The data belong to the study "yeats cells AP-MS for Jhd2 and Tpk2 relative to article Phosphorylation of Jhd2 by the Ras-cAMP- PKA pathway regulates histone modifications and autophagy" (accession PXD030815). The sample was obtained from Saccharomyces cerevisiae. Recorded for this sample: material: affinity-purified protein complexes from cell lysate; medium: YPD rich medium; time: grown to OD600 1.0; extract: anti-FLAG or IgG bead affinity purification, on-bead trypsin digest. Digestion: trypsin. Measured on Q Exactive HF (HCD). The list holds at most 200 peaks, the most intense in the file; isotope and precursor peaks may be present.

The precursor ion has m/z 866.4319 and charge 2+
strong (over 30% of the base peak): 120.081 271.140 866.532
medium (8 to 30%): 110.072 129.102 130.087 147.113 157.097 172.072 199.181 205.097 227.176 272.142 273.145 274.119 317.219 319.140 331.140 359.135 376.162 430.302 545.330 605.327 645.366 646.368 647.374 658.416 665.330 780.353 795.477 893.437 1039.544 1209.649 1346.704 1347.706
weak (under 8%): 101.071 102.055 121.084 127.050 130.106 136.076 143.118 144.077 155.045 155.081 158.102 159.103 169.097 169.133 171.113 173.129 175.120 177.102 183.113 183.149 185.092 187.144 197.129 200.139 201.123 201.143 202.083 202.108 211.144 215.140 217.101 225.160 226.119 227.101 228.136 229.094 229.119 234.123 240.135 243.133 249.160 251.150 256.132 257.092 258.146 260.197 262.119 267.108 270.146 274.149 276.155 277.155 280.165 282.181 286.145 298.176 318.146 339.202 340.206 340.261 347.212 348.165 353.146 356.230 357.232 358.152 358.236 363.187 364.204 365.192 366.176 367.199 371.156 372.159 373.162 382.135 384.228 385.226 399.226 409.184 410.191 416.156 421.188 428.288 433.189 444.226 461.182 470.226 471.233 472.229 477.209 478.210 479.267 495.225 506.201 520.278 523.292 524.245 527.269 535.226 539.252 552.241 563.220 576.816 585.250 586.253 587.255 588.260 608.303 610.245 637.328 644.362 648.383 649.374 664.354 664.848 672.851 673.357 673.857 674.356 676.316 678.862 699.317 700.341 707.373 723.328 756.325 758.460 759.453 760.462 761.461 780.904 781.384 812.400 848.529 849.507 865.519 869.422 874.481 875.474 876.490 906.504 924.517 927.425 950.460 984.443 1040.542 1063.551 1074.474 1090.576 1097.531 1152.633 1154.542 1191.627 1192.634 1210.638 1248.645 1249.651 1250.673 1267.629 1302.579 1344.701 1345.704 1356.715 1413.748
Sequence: GNFGFGIDEHIDLGIK
Estimated confidence: 90%
Close rivals: nothing close
Elemental formula: C79H118N20O24
Calculated monoisotopic mass: 1730.8628 Da
Error: -7.8 ppm
Share of listed intensity explained: 38%
Cleavages seen: 14 of 15
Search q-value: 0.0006
Residues the ladder does not order: G1-N2
Peak labels: 102.055 -> imm. E, 110.072 -> imm. H, 120.081 -> imm. F, 121.084 -> imm. F iso1, 129.102 -> y1-18, 130.087 -> y1-17, 130.106 -> y1-18 iso1, 143.118 -> int. GI-28, 144.077 -> a2, 147.113 -> y1, 155.045 -> b2-17, 171.113 -> int. GI, 172.072 -> b2, 177.102 -> int. FG-28, 201.123 -> int. ID-28, 205.097 -> int. FG, 229.119 -> int. ID, 234.123 -> int. NF-28, 251.150 -> int. HI, 260.197 -> y2, 262.119 -> int. NF, 267.108 -> int. EH, 317.219 -> y3, 319.140 -> b3, 348.165 -> a4, 358.152 -> b4-18, 359.135 -> b4-17, 366.176 -> int. HID, 376.162 -> b4, 382.135 -> int. DEH, 399.226 -> int. IDLG, 409.184 -> int. FGFG, 430.302 -> y4, 506.201 -> b5-17, 520.278 -> y9^2, 545.330 -> y5, 563.220 -> b6-17, 576.816 -> y10^2, 605.327 -> y11^2, 658.416 -> y6, 676.316 -> b7-17, 678.862 -> y12^2, 707.373 -> y13^2, 780.904 -> y14^2, 795.477 -> y7, 906.504 -> y8-18, 924.517 -> y8, 1039.544 -> y9, 1040.542 -> y9 iso1, 1074.474 -> b10, 1152.633 -> y10, 1191.627 -> y11-18, 1192.634 -> y11-18 iso1, 1209.649 -> y11, 1302.579 -> b12, 1356.715 -> y12, 1413.748 -> y13